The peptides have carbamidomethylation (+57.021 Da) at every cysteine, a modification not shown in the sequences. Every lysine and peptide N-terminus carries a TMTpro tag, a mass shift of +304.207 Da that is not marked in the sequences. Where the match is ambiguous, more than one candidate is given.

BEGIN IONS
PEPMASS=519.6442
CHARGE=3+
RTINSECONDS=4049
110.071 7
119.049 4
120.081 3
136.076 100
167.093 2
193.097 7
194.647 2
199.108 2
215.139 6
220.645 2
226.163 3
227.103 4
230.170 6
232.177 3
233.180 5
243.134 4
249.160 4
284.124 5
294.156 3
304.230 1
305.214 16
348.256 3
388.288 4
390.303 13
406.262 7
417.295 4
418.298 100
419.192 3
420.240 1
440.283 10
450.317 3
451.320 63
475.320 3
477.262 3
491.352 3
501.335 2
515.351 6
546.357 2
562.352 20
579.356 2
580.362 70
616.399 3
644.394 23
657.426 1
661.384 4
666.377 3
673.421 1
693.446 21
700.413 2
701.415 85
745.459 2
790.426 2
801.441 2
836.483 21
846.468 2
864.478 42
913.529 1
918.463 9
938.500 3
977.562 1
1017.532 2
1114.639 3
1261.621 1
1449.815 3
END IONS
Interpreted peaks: y1+ = 451.320; y1++ = 226.163; y2+ = 580.362; y3+ = 693.446; y5+ = 913.529; b1+ = 418.298; b2+ = 515.351; b3+ = 644.394; b4+ = 701.415; b5+ = 864.478; b6+ = 977.562; y2-H2O+ = 562.352; y4-NH3++ = 420.240; b5-H2O+ = 846.468; a1+ = 390.303; a3+ = 616.399; a4+ = 673.421; a5+ = 836.483; int(PE-CO) = 199.108; int(LE-CO) = 215.139; int(PE) = 227.103; int(LE) = 243.134; int(PEG) = 284.124; imm Y = 136.076; cleaved tag = 305.214
Interpretation: LPEGYLEK
Match probability: 99%
Also possible: none found
Mods: only the fixed ones; Calculated monoisotopic mass: 1555.9107 Da; Intensity explained: 82%; Cleavages seen: 7 of 7; Stretches of unproven order: none

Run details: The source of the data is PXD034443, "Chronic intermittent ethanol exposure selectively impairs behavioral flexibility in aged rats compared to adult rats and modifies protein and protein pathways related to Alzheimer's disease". The sample derives from Rattus norvegicus. Conditions of this sample: material: hippocampus; time: aged (70 weeks old at start); tmt mix: ethanol gavage and water gavage rats; fraction: 4. The digest was prepared with trypsin. Mass spectrometer: Q Exactive HF.